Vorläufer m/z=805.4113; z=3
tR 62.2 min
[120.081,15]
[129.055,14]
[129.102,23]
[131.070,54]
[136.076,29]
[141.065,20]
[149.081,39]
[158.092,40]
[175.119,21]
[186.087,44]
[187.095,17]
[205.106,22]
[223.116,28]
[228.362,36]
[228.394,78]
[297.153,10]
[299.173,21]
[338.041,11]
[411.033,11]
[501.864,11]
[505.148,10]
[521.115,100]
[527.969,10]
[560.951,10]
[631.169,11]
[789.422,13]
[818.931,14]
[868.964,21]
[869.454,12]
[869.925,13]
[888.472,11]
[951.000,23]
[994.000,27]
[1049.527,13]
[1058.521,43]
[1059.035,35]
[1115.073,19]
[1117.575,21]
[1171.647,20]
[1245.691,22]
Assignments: {"175.119": "y1 +R", "789.422": "y6", "888.472": "y7 +V", "1117.575": "y9 +QT", "1245.691": "y10 +K", "868.964": "y14++", "994.000": "y16++ +SY", "1058.521": "y17++ +E", "1115.073": "y18++ +L", "186.087": "b2 +NA", "299.173": "b3 +L", "1049.527": "y17-H2O++", "158.092": "a2", "136.076": "Y immonium"}
Candidate sequences: {"NALESYTYNIKQTVEDEKLR": 0.90}
Mods: none | Source protein: Heat shock-related 70 kDa protein 2 (HSPA2, P54652) | Residues: 543-562 | Organism: Homo sapiens | Neutral mass: 2413.212 Da | Order taken from the database: N1-A2, S5-Y6, T7-I10, Q12-T13, E15-L19

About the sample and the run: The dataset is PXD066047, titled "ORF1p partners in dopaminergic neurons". Organisms in this study: Homo sapiens and Mus musculus. Sample conditions: material: differentiated dopaminergic neurons. Proteins were proteolysed with trypsin. Data were collected with HCD fragmentation on Orbitrap Exploris 480.